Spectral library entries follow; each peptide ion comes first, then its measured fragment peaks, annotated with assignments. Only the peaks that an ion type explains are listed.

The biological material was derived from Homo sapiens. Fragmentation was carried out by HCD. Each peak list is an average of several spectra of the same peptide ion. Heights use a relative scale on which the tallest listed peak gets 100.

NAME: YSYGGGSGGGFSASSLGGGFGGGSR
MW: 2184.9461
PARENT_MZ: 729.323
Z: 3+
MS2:
120.0809[21] (imm. F) / 136.0755[23] (imm. Y) / 158.0922[2] (y1-NH3) / 159.0763[4] (internal-SA) / 173.1282[6] (internal-SL-CO)
175.1187[6] (y1) / 201.1231[3] (internal-SL) / 223.1073[9] (a2) / 228.1343[2] (internal-LGG) / 233.0922[1] (b2-H2O)
251.1025[7] (b2) / 258.1445[2] (internal-SLG) / 259.1035[1] (internal-GGGS) / 376.1944[4] (y4) / 396.1555[3] (b3-H2O)
416.1891[2] (y5-NH3) / 433.2160[17] (y5) / 580.2831[7] (y6) / 637.3055[12] (y7) / 694.3267[30] (y8)
733.3373[1] (y9-H2O) / 734.3278[3] (y9-NH3) / 751.3477[100] (y9) / 825.3161[2] (b10-H2O) / 843.3257[4] (b10)
864.4330[14] (y10) / 951.4633[10] (y11) / 972.3897[2] (b11-H2O) / 990.3963[3] (b11) / 1038.4965[9] (y12)
1059.4226[9] (b12-H2O) / 1109.5283[3] (y13)
//
ID confidence: high